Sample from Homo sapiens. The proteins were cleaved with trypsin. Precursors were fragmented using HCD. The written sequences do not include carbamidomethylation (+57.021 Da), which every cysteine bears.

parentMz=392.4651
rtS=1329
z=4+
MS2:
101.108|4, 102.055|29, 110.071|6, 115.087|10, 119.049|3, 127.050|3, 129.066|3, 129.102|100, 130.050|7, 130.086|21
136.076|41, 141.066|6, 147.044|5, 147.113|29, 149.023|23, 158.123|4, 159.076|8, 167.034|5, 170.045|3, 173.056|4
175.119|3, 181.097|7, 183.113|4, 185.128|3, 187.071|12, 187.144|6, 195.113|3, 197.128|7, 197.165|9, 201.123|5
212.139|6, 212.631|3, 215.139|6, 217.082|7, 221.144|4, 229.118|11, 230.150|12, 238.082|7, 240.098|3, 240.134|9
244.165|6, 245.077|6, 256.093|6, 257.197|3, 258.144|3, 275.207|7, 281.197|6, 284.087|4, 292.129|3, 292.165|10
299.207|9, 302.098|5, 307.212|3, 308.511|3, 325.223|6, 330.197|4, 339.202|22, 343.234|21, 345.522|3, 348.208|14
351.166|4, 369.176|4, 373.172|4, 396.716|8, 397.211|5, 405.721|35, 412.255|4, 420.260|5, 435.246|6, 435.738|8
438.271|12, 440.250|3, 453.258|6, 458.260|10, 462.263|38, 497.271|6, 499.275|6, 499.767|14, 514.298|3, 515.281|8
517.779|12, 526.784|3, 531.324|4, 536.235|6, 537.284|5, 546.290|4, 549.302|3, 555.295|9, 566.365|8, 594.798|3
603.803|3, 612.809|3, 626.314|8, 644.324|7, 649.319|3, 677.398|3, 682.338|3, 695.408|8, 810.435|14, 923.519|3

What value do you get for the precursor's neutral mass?
Subtract 1.00728 from the m/z and multiply the result by 4: 1565.831 Da.

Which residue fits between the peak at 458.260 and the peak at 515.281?
Observed 57.021, residue mass 57.021, matched to glycine (G).

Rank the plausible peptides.
KTLDGELDEKYKK (confidence 99%)

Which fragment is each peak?
y1+ +K 147.113
y2+ +K 275.207
y3+ +Y 438.271
y4+ +K 566.365
y5+ +E 695.408
y5++ 348.208
y6+ +D 810.435
y6++ 405.721
y7+ +L 923.519
y7++ 462.263
y7+++ 308.511
y8++ +E 526.784
y9++ +G 555.295
y10++ +D 612.809
b2+ +KT 230.150
b3+ +L 343.234
b4+ +D 458.260
b5+ +G 515.281
b5++ 258.144
b6+ +E 644.324
y1-H2O+ 129.102
y1-NH3+ 130.086
y2-H2O+ 257.197
y3-H2O+ 420.260
y5-H2O+ 677.398
y5-H2O++ 339.202
y6-H2O++ 396.716
y6-NH3++ 397.211
y7-H2O++ 453.258
y8-H2O++ 517.779
y9-H2O++ 546.290
y10-H2O++ 603.803
b2-H2O+ 212.139
b3-H2O+ 325.223
b4-H2O+ 440.250
b5-H2O+ 497.271
b6-H2O+ 626.314
a1+ 101.108
int(GE-CO) 159.076
int(DG) 173.056
int(GE) 187.071
int(TL-CO) 187.144
int(TL-H2O) 197.128
int(LD-CO) 201.123
int(TL) 215.139
int(DE-CO) 217.082
int(LD) 229.118
int(DE) 245.077
int(DGE-H2O) 284.087
int(KY) 292.165
int(DGE) 302.098
int(DEK) 373.172
int(DEKY) 536.235
int(EKYK) 549.302
Imm-E 102.055
Imm-Y 136.076

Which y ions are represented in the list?
y1, y2, y3, y4, y5, y6, y7, y8, y9 and y10.

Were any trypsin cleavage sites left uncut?
3; cleavage was missed after K1, K10 and K12.